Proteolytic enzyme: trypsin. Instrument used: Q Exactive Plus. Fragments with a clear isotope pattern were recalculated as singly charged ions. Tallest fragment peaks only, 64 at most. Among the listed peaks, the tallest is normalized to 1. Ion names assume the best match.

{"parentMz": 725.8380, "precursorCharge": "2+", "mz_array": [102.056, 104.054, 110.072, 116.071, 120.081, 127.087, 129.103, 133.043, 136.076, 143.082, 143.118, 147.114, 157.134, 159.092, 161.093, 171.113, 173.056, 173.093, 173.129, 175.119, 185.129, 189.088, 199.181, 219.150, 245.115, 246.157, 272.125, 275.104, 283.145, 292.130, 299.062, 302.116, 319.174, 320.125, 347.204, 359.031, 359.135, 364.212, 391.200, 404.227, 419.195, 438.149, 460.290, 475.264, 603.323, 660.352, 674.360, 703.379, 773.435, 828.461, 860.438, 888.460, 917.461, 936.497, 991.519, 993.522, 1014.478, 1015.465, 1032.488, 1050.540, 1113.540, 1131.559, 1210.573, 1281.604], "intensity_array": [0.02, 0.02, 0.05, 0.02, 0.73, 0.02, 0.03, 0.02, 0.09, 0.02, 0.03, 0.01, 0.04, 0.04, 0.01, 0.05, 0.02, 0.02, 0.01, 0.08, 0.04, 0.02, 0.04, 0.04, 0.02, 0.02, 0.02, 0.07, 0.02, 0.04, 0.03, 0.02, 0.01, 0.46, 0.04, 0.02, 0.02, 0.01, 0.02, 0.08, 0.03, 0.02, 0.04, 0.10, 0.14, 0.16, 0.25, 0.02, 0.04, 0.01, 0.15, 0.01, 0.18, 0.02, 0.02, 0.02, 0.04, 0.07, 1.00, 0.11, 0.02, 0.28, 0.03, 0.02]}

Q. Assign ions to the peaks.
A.
* 120.081 = F immonium
* 159.092 = W immonium
* 173.056 = b2
* 173.093 = internal TA
* 175.119 = y1
* 246.157 = y2
* 272.125 = internal VDG
* 292.130 = a3
* 302.116 = b3-18
* 320.125 = b3
* 347.204 = y3
* 359.135 = internal DGW
* 391.200 = a4
* 404.227 = y4
* 419.195 = b4
* 475.264 = y5
* 603.323 = y6
* 674.360 = y7
* 860.438 = y8
* 917.461 = y9
* 1014.478 = y10-18
* 1015.465 = y10-17
* 1032.488 = y10
* 1113.540 = y11-18
* 1131.559 = y11

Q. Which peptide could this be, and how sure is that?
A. DGFVDGWAQAGTAR
Confidence: 0.99

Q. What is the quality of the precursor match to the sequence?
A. Calculated m/z 725.8391 implies an error of -1.5 ppm.

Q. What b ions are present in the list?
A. b2, b3 and b4.